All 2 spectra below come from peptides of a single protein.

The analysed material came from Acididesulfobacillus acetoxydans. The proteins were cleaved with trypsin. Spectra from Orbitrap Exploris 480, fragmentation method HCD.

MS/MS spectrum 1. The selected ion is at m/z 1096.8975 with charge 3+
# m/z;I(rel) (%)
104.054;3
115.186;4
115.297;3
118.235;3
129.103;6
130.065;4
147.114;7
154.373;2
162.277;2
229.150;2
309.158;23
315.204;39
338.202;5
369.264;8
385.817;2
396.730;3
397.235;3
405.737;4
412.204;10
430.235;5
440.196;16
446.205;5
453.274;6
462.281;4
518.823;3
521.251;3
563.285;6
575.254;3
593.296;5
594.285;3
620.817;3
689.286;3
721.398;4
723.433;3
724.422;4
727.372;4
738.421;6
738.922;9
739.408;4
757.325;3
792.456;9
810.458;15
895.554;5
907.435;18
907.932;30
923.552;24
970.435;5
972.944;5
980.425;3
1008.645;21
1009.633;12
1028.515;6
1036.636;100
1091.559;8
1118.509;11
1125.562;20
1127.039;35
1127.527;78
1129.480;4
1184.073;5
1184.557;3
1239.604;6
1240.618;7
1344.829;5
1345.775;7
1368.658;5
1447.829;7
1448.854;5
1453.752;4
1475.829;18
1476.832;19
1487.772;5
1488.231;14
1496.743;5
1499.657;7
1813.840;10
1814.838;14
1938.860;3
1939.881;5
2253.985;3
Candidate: RIVPAWSILPPNMPGYQENPSGYKYDPAK, 0.99
Peak assignments: 147.114 [y1], 315.204 [y3], 430.235 [y4], 593.296 [y5], 721.398 [y6], 1028.515 [y9], 1125.562 [y10], 563.285 [y10^2], 1239.604 [y11], 1368.658 [y12], 1813.840 [y16], 907.435 [y16^2], 972.944 [y17^2], 1127.039 [y20^2], 369.264 [b3], 723.433 [b6], 810.458 [b7], 405.737 [b7^2], 923.552 [b8], 462.281 [b8^2], 1036.636 [b9], 518.823 [b9^2], 1475.829 [b13], 738.421 [b13^2], 129.103 [y1-H2O], 1118.509 [y20-NH3^2], 792.456 [b7-H2O], 396.730 [b7-H2O^2], 453.274 [b8-H2O^2], 895.554 [a8], 1008.645 [a9], 1447.829 [a13], 309.158 [int(PPN)], 440.196 [int(PPNM)], 446.205 [int(PGYQ)], 575.254 [int(PGYQE)], 104.054 [Imm-M], 738.922 [b13^2 13C], 907.932 [y16^2 13C], 1240.618 [y11 13C], 1476.832 [b13 13C], 1814.838 [y16 13C]

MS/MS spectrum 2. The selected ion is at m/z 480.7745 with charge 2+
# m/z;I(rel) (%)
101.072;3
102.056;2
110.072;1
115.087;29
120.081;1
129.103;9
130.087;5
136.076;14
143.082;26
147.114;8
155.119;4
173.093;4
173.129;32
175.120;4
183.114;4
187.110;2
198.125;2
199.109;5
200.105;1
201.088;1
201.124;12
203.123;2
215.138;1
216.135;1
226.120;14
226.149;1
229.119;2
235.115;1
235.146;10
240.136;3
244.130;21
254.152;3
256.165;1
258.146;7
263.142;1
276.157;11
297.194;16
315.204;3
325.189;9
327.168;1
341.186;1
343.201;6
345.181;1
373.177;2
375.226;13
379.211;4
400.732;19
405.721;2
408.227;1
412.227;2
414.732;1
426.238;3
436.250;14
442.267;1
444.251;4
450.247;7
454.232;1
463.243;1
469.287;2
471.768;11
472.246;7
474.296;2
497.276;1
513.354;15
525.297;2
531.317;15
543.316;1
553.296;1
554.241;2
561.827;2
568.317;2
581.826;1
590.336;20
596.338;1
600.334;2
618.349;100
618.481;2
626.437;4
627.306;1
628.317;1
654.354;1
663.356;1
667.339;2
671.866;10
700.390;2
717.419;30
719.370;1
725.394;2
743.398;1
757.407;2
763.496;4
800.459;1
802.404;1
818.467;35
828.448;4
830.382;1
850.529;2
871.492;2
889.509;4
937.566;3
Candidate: AATVSGVVEK, 0.99
Peak assignments: 147.114 [y1], 276.157 [y2], 375.226 [y3], 474.296 [y4], 531.317 [y5], 618.349 [y6], 717.419 [y7], 818.467 [y8], 889.509 [y9], 143.082 [b2], 244.130 [b3], 343.201 [b4], 129.103 [y1-H2O], 130.087 [y1-NH3], 258.146 [y2-H2O], 600.334 [y6-H2O], 700.390 [y7-NH3], 800.459 [y8-H2O], 400.732 [y8-H2O^2], 871.492 [y9-H2O], 436.250 [y9-H2O^2], 226.120 [b3-H2O], 325.189 [b4-H2O], 568.317 [b7-H2O], 115.087 [a2], 216.135 [a3], 315.204 [a4], 471.768 [prec-H2O^2], 173.093 [int(AT)], 173.129 [int(TV-CO)], 183.114 [int(TV-H2O)], 187.110 [int(VS)], 201.124 [int(TV)], 229.119 [int(VE)], 256.165 [int(GVV)], 345.181 [int(TVSG)], 102.056 [Imm-E]

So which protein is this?
Heme-binding protein A (DEACI_2838, A0A8S0Y3K4).

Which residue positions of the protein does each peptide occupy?
AATVSGVVEK (168-177), RIVPAWSILPPNMPGYQENPSGYKYDPAK (352-380).

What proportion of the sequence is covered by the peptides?
The covered part amounts to 39 of 564 residues (7%).